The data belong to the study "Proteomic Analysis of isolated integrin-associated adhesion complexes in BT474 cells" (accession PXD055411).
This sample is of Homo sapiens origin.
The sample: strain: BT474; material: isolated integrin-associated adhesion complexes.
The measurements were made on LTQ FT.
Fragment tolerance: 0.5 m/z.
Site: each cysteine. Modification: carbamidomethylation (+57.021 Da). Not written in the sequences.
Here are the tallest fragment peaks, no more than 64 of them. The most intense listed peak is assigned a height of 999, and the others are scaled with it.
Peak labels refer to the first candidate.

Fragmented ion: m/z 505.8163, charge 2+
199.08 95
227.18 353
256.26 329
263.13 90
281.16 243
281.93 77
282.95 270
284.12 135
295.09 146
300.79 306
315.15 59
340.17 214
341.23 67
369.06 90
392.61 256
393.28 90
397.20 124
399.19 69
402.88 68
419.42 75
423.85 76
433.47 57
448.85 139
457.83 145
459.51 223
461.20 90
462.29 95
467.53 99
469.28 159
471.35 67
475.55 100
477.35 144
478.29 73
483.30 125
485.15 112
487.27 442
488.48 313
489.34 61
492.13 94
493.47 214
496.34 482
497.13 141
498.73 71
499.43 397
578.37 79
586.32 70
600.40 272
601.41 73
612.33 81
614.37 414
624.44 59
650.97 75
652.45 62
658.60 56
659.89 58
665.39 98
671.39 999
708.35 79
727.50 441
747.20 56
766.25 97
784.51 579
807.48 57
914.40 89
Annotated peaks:
a2	199.08
b2	227.18
y5++	300.79
b3	340.17
b4-H2O	393.28
y4-H2O	469.28
y4	487.27
y5	600.40
y5 iso1	601.41
y6	671.39
y7	784.51
Top hit: LP(ox)LALNPLK(ox)
Estimated confidence: 95%
Modified residues: oxidation on P2 and oxidation on K9
Elemental formula: C47H83N11O13
Backbone bonds with an ion: 4 of 8
Protein match: Coiled-coil domain-containing protein 15 (CCDC15, Q0P6D6)
Observed mass: 1009.618 Da